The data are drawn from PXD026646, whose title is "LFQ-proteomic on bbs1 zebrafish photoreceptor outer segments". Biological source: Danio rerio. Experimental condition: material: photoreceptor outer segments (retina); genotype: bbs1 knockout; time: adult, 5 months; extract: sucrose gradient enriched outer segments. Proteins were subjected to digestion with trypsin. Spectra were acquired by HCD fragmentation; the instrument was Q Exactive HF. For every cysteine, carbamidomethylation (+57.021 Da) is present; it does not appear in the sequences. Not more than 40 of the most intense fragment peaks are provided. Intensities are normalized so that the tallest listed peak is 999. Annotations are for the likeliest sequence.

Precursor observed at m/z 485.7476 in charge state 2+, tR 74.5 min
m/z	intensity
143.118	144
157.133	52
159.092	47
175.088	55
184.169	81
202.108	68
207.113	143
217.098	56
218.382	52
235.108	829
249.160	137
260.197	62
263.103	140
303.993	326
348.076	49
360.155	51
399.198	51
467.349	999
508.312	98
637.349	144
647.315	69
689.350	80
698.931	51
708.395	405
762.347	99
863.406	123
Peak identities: 235.108 a2; 260.197 y2; 263.103 b2; 508.312 y4; 708.395 y6
Peptide matches:
* DFAETFLK	98%
Mods: none
Monoisotopic mass: 969.4807 Da
Mass error: -0.1 ppm
Order not shown by the fragments: D1-F2, A3-E4, T5-F6, L7-K8